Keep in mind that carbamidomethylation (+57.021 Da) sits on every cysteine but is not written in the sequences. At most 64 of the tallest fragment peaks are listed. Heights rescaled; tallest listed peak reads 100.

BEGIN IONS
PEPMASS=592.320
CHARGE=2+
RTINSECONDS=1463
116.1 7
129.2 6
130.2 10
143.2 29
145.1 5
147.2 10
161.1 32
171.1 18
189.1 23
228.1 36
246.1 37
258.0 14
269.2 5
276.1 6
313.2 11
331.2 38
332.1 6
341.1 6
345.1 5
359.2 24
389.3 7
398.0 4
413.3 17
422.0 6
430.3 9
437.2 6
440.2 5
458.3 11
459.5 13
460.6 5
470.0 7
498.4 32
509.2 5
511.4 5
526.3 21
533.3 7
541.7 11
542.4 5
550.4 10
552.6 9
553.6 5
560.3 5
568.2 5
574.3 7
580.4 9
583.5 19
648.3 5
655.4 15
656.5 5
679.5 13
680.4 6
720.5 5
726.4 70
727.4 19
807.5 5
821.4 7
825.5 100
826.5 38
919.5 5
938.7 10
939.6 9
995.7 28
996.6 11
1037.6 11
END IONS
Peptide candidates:
* TSGIVAEHLEK	0.99
Modifications: none
Formula: C51H86N14O18
Bonds covered: 9 of 10
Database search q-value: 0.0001
Stretches of unproven order: T1-S2
Labelled peaks: 147.2 = y1, 276.1 = y2, 389.3 = y3, 526.3 = y4, 655.4 = y5, 726.4 = y6, 825.5 = y7, 413.3 = y7++, 938.7 = y8, 470.0 = y8++, 995.7 = y9, 498.4 = y9++, 189.1 = b2, 246.1 = b3, 359.2 = b4, 458.3 = b5, 1037.6 = b10, 129.2 = y1-H2O, 130.2 = y1-NH3, 509.2 = y4-NH3, 807.5 = y7-H2O, 171.1 = b2-H2O, 228.1 = b3-H2O, 440.2 = b5-H2O, 511.4 = b6-H2O, 161.1 = a2, 331.2 = a4, 430.3 = a5, 583.5 = p-H2O++, 656.5 = y5 13C, 727.4 = y6 13C, 826.5 = y7 13C, 996.6 = y9 13C

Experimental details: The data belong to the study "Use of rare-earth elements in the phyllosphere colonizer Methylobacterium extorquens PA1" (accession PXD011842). Sample source (organism): Methylorubrum extorquens PA1. Recorded for this sample: strain: PA1; material: bacterial cells; setting: in planta (Arabidopsis thaliana phyllosphere). Proteins were digested with trypsin. Acquisition details: instrument Orbitrap Fusion, fragmentation HCD. Fragments were measured at unit resolution, so match them within 0.5 m/z.